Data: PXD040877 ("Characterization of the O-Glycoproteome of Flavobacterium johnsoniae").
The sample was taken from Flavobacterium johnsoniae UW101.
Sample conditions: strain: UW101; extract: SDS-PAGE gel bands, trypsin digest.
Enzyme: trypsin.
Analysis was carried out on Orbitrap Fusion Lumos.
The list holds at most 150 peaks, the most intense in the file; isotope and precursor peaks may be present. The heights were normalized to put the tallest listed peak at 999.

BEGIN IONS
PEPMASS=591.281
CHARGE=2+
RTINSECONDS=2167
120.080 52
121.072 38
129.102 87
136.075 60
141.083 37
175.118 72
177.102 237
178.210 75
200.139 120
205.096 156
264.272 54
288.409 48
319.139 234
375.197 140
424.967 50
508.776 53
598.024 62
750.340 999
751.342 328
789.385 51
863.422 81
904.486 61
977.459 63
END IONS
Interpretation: GFNIPYDAER [confident, 99%]
Mods: none | Elemental formula: C53H76N14O17 | Theoretical neutral mass: 1180.5513 Da | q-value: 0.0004 | Cleavage: one end was not made by the enzyme | Residues the ladder does not order: G1-F2, P5-D7, A8-E9
Interpreted peaks: y1 at 175.118, y3 at 375.197, y6 at 750.340, y7 at 863.422, y8 at 977.459, b2 at 205.096, b3 at 319.139, a2 at 177.102, immonium F at 120.080, immonium Y at 136.075, y6 13C at 751.342